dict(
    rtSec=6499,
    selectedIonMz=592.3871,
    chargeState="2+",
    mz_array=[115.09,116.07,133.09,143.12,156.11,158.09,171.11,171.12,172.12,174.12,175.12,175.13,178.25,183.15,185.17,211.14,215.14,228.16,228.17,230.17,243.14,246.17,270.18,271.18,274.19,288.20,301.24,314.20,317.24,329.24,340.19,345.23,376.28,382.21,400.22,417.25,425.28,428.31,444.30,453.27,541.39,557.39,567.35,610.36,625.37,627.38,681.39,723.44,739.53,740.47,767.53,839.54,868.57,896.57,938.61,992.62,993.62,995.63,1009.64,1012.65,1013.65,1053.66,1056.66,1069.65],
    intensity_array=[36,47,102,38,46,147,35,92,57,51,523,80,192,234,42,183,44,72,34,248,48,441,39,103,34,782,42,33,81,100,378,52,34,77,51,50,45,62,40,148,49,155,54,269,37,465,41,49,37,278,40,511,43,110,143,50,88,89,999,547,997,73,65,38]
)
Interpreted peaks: -
Best candidate: unassigned
Neutral mass: 1182.760 Da

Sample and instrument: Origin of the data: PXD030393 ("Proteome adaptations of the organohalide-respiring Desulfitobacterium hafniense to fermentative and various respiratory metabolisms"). The sample derives from Desulfitobacterium hafniense DCB-2. Protease used: trypsin. Run on Orbitrap Fusion Lumos, fragmented with HCD.